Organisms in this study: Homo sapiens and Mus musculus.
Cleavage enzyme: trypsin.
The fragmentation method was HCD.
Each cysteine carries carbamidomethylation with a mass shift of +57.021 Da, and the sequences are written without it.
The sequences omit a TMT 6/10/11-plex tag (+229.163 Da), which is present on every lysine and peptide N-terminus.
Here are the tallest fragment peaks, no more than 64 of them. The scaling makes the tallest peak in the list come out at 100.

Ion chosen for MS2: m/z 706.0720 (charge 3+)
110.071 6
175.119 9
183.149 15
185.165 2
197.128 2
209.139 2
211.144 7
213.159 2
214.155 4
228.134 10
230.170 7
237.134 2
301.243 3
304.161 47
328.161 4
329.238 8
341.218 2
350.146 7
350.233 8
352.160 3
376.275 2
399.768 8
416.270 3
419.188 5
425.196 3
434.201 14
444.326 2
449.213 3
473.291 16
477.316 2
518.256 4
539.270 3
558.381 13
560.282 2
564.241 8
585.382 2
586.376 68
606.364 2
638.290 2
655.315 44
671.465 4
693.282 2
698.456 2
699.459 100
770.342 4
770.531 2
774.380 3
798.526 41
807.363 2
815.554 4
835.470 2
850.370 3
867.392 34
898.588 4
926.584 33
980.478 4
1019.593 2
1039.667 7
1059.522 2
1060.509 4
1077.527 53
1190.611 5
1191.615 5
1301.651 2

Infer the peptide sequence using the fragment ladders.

Precursor m/z 706.0720, charge 3+, neutral mass 2115.194 Da.

y ions, from the C-terminus, starting at water plus a proton (19.018):
y1 175.119: +156.101 = R
y2 304.161: +129.042 = E
y3 419.188: +115.027 = D
y4 518.256: +99.068 = V
y5 655.315: +137.059 = H
y6 770.342: +115.027 = D
y7 867.392: +97.050 = P
y8 980.478: +113.086 = L/I
y9 1077.527: +97.049 = P
y10 1190.611: +113.084 = L/I
MH+ - last y ion: 925.59 = residues left unassigned

b ladder from the N-terminus, baseline proton = 1.007:
b1 329.238: +328.231 = V with the terminal +229.16
b2 416.270: +87.032 = S
b3 473.291: +57.021 = G
b4 586.376: +113.085 = L/I
b5 699.459: +113.083 = L/I
b6 798.526: +99.067 = V
b7 926.584: +128.058 = Q
b8 1039.667: +113.083 = L/I

The peptide matched here is VSGILVQLPLPDHVDER; its mass is calculated as 2115.189 Da. The steps do not tell L from I, so the letters chosen there are not shown by the ladders.

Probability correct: 0.99
Peak identities: 110.071 [imm H], 175.119 [y1], 183.149 [LP-CO internal], 185.165 [LV-CO internal], 209.139 [HV-CO internal], 211.144 [LP internal], 213.159 [LV internal], 228.134 [VQ internal], 230.170 [tag ion], 237.134 [HV internal], 301.243 [a1], 304.161 [y2], 328.161 [y5^2], 329.238 [b1], 341.218 [LVQ internal], 350.146 [PDH internal], 352.160 [DHV internal], 416.270 [b2], 419.188 [y3], 425.196 [y7-H2O^2], 434.201 [y7^2], 449.213 [PDHV internal], 473.291 [b3], 518.256 [y4], 539.270 [y9^2], 558.381 [a4], 560.282 [PLPDH internal], 564.241 [PDHVD internal], 586.376 [b4], 638.290 [y5-NH3], 655.315 [y5], 671.465 [a5], 693.282 [PDHVDE internal], 699.459 [b5], 770.342 [y6], 770.531 [a6], 798.526 [b6], 850.370 [y7-NH3], 867.392 [y7], 898.588 [a7], 926.584 [b7], 980.478 [y8], 1039.667 [b8], 1059.522 [y9-H2O], 1060.509 [y9-NH3], 1077.527 [y9], 1190.611 [y10], 1191.615 [y10+i], 1301.651 [y11-NH3]